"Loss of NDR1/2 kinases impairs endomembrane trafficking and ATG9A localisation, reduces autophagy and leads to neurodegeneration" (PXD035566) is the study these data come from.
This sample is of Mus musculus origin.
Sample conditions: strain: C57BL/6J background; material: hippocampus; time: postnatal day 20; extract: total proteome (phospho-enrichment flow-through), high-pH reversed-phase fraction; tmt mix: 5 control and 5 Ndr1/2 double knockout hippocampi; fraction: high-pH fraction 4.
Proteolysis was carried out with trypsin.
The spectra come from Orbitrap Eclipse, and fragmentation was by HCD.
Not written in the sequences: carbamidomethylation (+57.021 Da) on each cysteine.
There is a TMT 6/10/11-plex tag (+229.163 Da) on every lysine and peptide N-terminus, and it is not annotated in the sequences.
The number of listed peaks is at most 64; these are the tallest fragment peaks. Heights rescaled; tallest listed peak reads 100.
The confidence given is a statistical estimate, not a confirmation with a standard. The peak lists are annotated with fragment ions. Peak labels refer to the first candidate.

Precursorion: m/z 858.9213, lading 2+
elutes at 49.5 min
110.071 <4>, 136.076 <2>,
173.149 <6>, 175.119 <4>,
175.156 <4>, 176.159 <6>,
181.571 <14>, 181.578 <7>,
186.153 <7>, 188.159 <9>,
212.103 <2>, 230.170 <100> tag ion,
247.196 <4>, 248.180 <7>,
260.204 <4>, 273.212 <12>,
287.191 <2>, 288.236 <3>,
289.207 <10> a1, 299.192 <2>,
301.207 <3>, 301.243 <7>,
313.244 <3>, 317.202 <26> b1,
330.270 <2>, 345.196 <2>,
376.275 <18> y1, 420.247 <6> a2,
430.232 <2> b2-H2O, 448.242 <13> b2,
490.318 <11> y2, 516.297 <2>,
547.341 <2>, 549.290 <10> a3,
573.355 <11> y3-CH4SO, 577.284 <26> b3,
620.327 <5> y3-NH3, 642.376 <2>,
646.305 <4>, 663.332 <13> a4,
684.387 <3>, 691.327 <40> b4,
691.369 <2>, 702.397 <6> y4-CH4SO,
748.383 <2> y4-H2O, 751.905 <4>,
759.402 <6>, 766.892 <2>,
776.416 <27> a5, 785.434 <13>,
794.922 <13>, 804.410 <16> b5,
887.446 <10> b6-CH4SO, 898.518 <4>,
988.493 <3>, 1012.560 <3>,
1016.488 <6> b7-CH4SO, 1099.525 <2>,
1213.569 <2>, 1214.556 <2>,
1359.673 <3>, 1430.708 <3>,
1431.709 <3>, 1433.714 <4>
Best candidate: SMENIM(+15.99)EM(+15.99)NK
Estimated probability: 99%
Elemental formula: C64[13C]8H123N15[15N]2O24S3
Mass error: -1.0 ppm
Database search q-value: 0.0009
Protein match: Disks large homolog 1 (Dlg1, Q811D0)
Organism: Mus musculus
Stretches of unproven order: M6-M8